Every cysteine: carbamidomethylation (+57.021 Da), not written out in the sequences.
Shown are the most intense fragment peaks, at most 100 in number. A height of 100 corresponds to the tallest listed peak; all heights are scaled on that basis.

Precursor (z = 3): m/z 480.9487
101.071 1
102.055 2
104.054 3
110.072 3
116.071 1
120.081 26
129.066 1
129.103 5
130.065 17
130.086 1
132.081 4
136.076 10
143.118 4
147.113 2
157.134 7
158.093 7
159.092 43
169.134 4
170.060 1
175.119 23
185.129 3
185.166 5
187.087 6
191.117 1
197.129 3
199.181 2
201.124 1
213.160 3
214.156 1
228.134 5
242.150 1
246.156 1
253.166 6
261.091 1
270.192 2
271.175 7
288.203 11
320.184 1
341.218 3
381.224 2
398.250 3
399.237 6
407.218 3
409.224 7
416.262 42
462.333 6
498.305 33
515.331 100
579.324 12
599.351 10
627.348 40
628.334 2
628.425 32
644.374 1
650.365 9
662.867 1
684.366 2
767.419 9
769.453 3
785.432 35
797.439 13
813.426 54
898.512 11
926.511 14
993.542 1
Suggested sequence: LRIDEWLVQLR - firm
Mods: none | Precursor mass error: -0.4 ppm | Intensity explained: 69% | Cleavages seen: 8 of 10 | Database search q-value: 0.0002 | From protein: Flagellar attachment zone protein 1 conserved domain-containing protein (Tb09.160.1160, Q38FS0) | Species: Trypanosoma brucei | Measured neutral mass: 1439.824 Da | Order not shown by the fragments: L1-R2, I3-D4
Fragment assignments: 101.071 [immonium Q]; 102.055 [immonium E]; 158.093 [y1-NH3]; 159.092 [immonium W]; 175.119 [y1]; 185.166 [internal LV-CO]; 213.160 [internal LV]; 214.156 [internal QL-CO]; 228.134 [internal VQ]; 242.150 [internal QL]; 253.166 [b2-NH3]; 270.192 [b2]; 271.175 [y2-NH3]; 288.203 [y2]; 341.218 [internal LVQ]; 398.250 [y3-H2O]; 399.237 [y3-NH3]; 407.218 [b6 2+]; 416.262 [y3]; 498.305 [b4]; 515.331 [y4]; 599.351 [a5]; 627.348 [b5]; 785.432 [a6]; 813.426 [b6]; 898.512 [a7]; 926.511 [b7]

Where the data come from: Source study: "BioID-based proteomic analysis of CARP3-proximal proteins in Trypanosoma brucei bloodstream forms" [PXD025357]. The specimen is from Trypanosoma brucei. Sample details: material: cells; time: bloodstream form. Protease for the digest: trypsin. The measurements were made on Q Exactive. These are deconvoluted peaks, so an ion of higher charge, the precursor included, can appear at its 1+ m/z.